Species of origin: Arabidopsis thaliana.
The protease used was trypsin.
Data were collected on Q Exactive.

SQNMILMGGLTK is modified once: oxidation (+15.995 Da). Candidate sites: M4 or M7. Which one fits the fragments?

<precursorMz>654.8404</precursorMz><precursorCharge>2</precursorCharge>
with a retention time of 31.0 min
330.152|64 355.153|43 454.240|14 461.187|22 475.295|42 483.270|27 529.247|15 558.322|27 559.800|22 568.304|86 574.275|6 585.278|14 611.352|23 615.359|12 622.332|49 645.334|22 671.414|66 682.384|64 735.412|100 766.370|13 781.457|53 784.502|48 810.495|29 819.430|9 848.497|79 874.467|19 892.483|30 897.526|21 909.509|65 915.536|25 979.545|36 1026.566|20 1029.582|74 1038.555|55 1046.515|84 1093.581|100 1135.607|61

Fits M7, not M4: y6 at 622.332, y7 at 735.412 and y8 at 848.497. Assigned site M7: SQNMILM(+15.99)GGLTK.

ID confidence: 99%
Peak identities: 461.187 b4, 475.295 y5, 574.275 b5, 622.332 y6, 671.414 y7-CH4SO, 735.412 y7, 784.502 y8-CH4SO, 848.497 y8, 979.545 y9, 1093.581 y10